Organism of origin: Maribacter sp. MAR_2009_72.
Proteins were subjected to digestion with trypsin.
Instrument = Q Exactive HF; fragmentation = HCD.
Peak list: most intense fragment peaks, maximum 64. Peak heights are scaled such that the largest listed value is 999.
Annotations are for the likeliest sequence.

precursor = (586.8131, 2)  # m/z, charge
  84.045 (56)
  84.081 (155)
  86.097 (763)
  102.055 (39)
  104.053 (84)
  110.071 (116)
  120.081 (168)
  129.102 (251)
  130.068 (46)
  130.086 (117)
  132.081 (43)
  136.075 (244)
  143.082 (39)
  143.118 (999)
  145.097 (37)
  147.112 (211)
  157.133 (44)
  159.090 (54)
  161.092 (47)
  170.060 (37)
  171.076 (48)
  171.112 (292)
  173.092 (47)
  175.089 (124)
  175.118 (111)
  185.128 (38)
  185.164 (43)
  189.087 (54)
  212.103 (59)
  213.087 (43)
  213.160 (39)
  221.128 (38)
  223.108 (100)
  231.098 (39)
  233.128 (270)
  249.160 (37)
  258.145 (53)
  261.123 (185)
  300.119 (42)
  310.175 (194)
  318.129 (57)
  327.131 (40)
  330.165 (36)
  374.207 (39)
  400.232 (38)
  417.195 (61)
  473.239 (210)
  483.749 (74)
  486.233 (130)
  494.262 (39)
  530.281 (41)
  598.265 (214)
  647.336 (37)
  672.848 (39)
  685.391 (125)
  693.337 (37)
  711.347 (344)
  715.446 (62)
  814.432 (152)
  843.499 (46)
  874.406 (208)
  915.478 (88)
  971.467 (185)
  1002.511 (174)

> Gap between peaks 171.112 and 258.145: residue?
Taking the difference yields 87.033, in agreement with serine (S), residue mass 87.032.

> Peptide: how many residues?
10 residues long.

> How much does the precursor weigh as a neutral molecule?
That works out to 1171.612 Da: (m/z − 1.00728) × 2.

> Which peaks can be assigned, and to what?
imm(E-18) 84.05; imm(K-17) 84.08; imm(L/I) 86.10; imm(E) 102.06; y1-18 129.10; y1-17 130.09; imm(Y) 136.08; a2 143.12; y1 147.11; int ST-28 161.09; int ST-18 171.08; b2 171.11; int VL-28 185.16; int ST 189.09; int TE-18 213.09; int VL 213.16; int TE 231.10; b3 258.15; int STE-18 300.12; y2 310.18; int STE 318.13; int YY 327.13; int TEV 330.17; int STEV 417.20; y3 473.24; y5 685.39; y6 814.43; y7 915.48; y8 1002.51

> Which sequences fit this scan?
GLSTEVLYYK [99%]